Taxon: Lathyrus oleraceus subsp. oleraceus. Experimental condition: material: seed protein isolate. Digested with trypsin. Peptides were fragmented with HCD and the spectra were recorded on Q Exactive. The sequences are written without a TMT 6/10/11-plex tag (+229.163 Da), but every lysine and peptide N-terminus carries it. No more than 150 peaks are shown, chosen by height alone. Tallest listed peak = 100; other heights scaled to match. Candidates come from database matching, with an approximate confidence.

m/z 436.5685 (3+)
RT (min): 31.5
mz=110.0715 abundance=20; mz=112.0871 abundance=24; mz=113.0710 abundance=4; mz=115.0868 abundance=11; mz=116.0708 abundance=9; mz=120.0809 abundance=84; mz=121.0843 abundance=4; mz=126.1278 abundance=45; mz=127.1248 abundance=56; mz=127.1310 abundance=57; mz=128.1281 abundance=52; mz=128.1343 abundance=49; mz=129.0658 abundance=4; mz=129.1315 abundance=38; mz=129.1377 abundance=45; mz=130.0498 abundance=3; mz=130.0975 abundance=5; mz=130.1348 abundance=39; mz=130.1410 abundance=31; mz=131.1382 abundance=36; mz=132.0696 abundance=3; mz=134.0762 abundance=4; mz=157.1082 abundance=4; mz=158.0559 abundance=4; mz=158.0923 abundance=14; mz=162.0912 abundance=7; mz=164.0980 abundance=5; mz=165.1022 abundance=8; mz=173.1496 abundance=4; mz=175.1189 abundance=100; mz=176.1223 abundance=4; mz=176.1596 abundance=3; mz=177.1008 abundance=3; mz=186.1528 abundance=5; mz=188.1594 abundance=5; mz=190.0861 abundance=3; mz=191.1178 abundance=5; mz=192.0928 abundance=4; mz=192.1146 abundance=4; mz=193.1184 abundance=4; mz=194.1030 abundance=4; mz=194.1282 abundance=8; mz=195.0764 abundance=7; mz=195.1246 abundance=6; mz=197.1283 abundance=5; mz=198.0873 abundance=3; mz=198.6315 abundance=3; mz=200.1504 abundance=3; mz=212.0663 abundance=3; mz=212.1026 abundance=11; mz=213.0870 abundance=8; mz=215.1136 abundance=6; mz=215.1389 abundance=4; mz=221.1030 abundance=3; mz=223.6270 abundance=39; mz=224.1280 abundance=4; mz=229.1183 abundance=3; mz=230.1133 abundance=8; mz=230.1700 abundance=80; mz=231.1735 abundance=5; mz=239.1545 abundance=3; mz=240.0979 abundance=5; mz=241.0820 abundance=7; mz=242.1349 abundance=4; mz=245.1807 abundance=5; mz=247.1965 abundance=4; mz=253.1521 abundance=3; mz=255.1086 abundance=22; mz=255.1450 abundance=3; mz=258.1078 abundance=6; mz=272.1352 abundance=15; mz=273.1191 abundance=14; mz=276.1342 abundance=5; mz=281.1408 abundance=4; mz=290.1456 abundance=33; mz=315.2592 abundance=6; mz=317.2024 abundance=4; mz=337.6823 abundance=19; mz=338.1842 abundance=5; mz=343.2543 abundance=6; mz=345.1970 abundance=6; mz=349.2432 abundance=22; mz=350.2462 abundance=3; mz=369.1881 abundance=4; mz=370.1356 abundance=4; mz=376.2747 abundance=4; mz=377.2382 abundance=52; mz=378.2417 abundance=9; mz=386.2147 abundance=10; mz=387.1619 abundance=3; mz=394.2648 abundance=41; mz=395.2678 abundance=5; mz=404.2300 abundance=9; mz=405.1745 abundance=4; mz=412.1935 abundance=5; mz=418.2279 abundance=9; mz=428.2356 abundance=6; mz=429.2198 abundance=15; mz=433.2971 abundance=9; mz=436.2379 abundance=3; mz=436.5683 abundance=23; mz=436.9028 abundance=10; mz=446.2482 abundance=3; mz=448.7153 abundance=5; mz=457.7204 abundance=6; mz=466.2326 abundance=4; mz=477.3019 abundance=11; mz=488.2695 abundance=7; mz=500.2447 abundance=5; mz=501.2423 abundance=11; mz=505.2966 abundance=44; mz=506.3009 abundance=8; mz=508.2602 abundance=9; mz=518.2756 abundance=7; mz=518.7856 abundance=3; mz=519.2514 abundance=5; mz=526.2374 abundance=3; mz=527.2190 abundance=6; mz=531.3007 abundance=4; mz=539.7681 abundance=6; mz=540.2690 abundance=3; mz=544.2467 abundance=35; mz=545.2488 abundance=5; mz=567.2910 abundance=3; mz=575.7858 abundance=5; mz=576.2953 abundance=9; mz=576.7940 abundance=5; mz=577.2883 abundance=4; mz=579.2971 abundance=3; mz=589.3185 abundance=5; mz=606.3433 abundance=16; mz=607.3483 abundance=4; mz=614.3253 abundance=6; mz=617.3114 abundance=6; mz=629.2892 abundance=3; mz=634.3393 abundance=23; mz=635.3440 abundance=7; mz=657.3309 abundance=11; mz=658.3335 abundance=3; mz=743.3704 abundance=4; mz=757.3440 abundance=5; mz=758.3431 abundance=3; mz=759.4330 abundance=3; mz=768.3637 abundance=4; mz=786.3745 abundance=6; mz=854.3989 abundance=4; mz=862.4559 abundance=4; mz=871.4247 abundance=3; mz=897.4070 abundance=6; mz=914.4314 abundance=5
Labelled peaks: 112.0871 immonium R-NH3; 120.0809 immonium F; 121.0843 immonium F isotope; 126.1278 reporter ion; 127.1248 reporter ion; 127.1310 reporter ion; 128.1281 reporter ion; 128.1343 reporter ion; 129.1315 reporter ion; 129.1377 reporter ion; 130.1348 reporter ion; 130.1410 reporter ion; 131.1382 reporter ion; 157.1082 y1-H2O; 158.0923 y1-NH3; 175.1189 y1; 176.1223 y1 isotope; 215.1136 y3-NH3++; 223.6270 y3++; 224.1280 y3++ isotope; 229.1183 internal-LD; 230.1133 internal-QE-CO; 230.1700 tag ion; 231.1735 tag ion isotope; 240.0979 internal-QE-H2O; 258.1078 internal-QE; 272.1352 y2-H2O; 273.1191 y2-NH3; 281.1408 y4++; 290.1456 y2; 337.6823 y5++; 338.1842 y5++ isotope; 349.2432 a1; 350.2462 a1 isotope; 377.2382 b1; 378.2417 b1 isotope; 387.1619 internal-DRD; 428.2356 y3-H2O; 429.2198 y3-NH3; 436.5683 parent+++; 436.9028 parent+++ isotope; 446.2482 y3; 457.7204 y7-NH3++; 466.2326 y7++; 477.3019 a2; 488.2695 b2-NH3; 500.2447 internal-LDRD; 505.2966 b2; 506.3009 b2 isotope; 544.2467 y4-NH3; 545.2488 y4-NH3 isotope; 567.2910 b7++; 606.3433 a3; 607.3483 a3 isotope; 617.3114 b3-NH3; 634.3393 b3; 635.3440 b3 isotope; 657.3309 y5-NH3; 658.3335 y5-NH3 isotope; 786.3745 y6-NH3; 862.4559 b5; 914.4314 y7-NH3
First choice: FQELDRDR (0.99)
Modifications: only the fixed ones | Molecular formula: C53[13C]4H91N16[15N]O18 | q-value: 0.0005 | Measured neutral mass: 1306.684 Da